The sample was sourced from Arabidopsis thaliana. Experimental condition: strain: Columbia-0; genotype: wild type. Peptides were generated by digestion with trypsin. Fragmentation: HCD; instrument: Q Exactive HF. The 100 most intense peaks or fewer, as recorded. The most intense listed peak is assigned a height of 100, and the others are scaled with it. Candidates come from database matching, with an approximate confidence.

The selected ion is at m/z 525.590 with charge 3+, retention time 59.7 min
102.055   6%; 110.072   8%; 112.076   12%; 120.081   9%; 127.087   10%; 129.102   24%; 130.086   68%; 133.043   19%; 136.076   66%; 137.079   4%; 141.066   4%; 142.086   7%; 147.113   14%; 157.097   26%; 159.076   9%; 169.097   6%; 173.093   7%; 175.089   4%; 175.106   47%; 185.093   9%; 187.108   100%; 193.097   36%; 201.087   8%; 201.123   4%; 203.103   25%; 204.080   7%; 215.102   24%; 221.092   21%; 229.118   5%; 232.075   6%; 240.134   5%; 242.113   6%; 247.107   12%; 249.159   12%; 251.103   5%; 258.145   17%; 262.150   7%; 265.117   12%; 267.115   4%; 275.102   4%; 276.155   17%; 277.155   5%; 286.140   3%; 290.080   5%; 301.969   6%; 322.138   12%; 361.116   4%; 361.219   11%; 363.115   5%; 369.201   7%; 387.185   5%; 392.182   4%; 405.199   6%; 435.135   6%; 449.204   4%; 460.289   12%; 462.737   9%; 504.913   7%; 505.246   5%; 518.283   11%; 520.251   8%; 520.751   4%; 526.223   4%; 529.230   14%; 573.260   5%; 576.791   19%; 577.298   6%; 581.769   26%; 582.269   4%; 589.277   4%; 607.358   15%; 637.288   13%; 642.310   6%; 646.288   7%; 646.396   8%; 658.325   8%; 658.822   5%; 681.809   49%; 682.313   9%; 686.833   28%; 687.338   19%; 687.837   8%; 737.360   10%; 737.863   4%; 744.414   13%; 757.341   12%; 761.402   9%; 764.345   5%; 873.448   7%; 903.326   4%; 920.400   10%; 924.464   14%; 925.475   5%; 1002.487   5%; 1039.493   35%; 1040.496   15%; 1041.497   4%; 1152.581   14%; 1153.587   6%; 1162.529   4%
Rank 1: TTGYIDYDKLEEK
Assignment confidence: 0.99
Modified residues: none
Bond coverage: 11 of 12
Peptide ends: one end was not made by the enzyme
Fragment assignments:
147.113,y1
276.155,y2
405.199,y3
518.283,y4
761.402,y6
924.464,y7
462.737,y7++
1039.493,y8
520.251,y8++
1152.581,y9
576.791,y9++
658.325,y10++
686.833,y11++
737.360,y12++
203.103,b2
129.102,y1-H2O
130.086,y1-NH3
258.145,y2-H2O
387.185,y3-H2O
185.093,b2-H2O
242.113,b3-H2O
175.106,a2
322.138,int TGY
392.182,int YID
449.204,int GYID
102.055,imm(E)
136.076,imm(Y)
137.079,imm(Y) isotope
520.751,y8++ isotope
577.298,y9++ isotope
658.822,y10++ isotope
687.338,y11++ isotope
687.837,y11++ 2nd isotope
737.863,y12++ isotope
925.475,y7 isotope
1040.496,y8 isotope
1041.497,y8 2nd isotope
1153.587,y9 isotope